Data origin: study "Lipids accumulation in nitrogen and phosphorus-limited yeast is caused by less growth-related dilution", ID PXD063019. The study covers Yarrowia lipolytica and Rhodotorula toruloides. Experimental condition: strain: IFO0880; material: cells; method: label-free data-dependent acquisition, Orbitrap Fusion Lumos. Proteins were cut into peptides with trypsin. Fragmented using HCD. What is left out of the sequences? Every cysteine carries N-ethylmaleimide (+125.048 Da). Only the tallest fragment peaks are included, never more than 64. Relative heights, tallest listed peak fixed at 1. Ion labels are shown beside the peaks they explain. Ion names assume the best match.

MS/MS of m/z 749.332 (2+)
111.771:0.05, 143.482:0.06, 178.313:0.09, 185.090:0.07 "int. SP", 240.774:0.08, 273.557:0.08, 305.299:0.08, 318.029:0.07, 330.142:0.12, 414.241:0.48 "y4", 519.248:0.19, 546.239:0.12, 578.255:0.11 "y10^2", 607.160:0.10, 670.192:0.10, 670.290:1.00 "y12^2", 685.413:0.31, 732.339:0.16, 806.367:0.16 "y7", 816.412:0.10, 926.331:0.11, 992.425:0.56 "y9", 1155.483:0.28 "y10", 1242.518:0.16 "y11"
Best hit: ASPSYGEYNDPAAR, 0.90
Modifications: none; Formula: C64H92N18O24; Explained intensity: 61%; Observed mass: 1496.649 Da; Residues the ladder does not order: A1-S2, G6-E7, Y8-D10, P11-R14